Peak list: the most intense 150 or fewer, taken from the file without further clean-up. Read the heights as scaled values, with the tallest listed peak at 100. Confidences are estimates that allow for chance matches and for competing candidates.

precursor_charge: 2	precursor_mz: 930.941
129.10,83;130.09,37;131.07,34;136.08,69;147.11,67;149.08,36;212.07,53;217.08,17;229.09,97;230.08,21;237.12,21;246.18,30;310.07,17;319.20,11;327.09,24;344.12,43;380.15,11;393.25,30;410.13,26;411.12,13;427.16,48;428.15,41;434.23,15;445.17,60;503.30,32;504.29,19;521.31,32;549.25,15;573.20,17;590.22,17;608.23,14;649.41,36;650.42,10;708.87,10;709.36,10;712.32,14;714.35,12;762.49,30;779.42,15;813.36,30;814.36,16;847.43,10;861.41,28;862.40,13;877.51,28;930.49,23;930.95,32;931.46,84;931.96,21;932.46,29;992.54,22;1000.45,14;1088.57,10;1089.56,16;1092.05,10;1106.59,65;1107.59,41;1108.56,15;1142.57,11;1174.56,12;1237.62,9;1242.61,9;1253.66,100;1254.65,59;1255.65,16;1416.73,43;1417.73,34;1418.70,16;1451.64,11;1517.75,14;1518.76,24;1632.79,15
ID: NNDTYFNDDIKQFVK, probability 0.99
PTMs: none | Calculated mass: 1859.8690 Da | Bond coverage: 13 of 14 | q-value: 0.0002 | From protein: Merozoite surface protein 1 (MSP1, Q8I0U8) | Position in protein: 1009-1023 | Organism: Plasmodium falciparum | Observed mass: 1859.867 Da | Order not shown by the fragments: none
Labelled peaks:
y(1)-H2O+ 129.10
y(1)-NH3+ 130.09
immonium Y 136.08
y(1)+ 147.11
b(2)-NH3+ 212.07
int. DT 217.08
b(2)+ 229.09
int. ND 230.08
y(2)+ 246.18
b(3)-NH3+ 327.09
b(3)+ 344.12
int. DTY 380.15
y(3)+ 393.25
b(4)-H2O+ 427.16
b(4)-NH3+ 428.15
b(4)+ 445.17
y(4)-H2O+ 503.30
y(4)-NH3+ 504.29
y(4)+ 521.31
b(5)-H2O+ 590.22
b(5)+ 608.23
y(5)+ 649.41
y(11)++ 708.87
y(6)+ 762.49
y(7)+ 877.51
prec++ 930.95
y(8)+ 992.54
y(9)-H2O+ 1088.57
y(9)-NH3+ 1089.56
y(9)+ 1106.59
y(9)+ M+1 1107.59
y(10)+ 1253.66
y(10)+ M+1 1254.65
y(10)+ M+2 1255.65
y(11)+ 1416.73
y(11)+ M+1 1417.73
b(12)-NH3+ 1451.64
y(12)+ 1517.75
y(12)+ M+1 1518.76
y(13)+ 1632.79

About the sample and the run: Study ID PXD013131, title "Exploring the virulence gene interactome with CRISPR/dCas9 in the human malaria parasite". The sample under study is from Plasmodium falciparum 3D7. Experimental condition: strain: 3D7. enzyme=trypsin. Fragmentation was carried out by HCD, with Q Exactive HF-X as the instrument.